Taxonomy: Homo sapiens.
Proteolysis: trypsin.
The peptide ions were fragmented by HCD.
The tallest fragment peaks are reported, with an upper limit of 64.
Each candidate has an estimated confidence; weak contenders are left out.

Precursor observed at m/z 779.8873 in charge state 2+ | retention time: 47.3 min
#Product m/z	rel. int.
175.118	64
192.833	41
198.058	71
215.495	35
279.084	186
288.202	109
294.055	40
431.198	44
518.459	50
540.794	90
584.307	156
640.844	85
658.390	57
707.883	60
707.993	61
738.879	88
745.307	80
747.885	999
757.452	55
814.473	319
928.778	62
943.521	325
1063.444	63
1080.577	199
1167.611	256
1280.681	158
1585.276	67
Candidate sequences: {"MM[Oxidation]LSHEGVLQEIR": "65%", "M[Oxidation]MLSHEGVLQEIR": "35%"}
Positional isomers that this scan does not fully resolve.
From protein: Coiled-coil domain-containing protein 158 (CCDC158, Q5M9N0); Organism: Homo sapiens
Annotation, assuming the first: 175.12 (y1); 288.20 (y2); 658.39 (y5); 757.45 (y6); 814.47 (y7); 943.52 (y8); 1080.58 (y9); 540.79 (y9(2+)); 1167.61 (y10); 584.31 (y10(2+)); 1280.68 (y11); 640.84 (y11(2+)); 279.08 (b2); 745.31 (b6); 747.89 (p-CH4SO(2+))